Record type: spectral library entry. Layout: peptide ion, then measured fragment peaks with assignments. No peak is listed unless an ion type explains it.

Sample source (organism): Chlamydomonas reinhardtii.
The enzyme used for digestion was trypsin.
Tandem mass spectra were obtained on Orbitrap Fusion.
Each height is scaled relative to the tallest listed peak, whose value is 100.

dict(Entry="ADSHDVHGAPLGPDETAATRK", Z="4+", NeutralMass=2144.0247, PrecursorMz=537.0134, mass=[213.0870,270.1083,273.6712,324.1950,381.6616,410.1722,419.2256,445.6908,475.2984,494.2173,494.7561,523.2668,526.1896,532.5103,532.7616,540.6213,546.3356,550.7595,579.2701,628.3353,647.3839,685.3096,749.8315,890.3751,891.4537], i=[23,21,20,29,21,47,19,94,64,21,24,33,24,32,39,19,78,23,100,62,52,56,27,52,18], annotation=["int. PD","int. GPD","y5++","y6++","b7++","b8++","y12+++","b9++","y4","b10++","y9++","y10++","b5","parent-H2O++++","parent-NH3++++","y16+++","y5","b11++","b12++","y12++","y6","b14++","b15++","b9","y8"])
Probability: 99%

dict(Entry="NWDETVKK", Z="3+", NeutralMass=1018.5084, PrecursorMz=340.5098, mass=[129.1023,130.0862,147.1128,159.0918,238.1655,257.1970,258.1807,273.1338,275.2076,293.6814,334.8340,360.1998,374.2757,475.3238], i=[100,23,45,48,13,21,12,19,42,33,14,61,20,56], annotation=["y1-H2O","y1-NH3","y1","immonium W","y4++","y2-H2O","y2-NH3","a2","y2","y5-H2O++","parent-NH3+++","y6++","y3","y4"])
Probability: 99%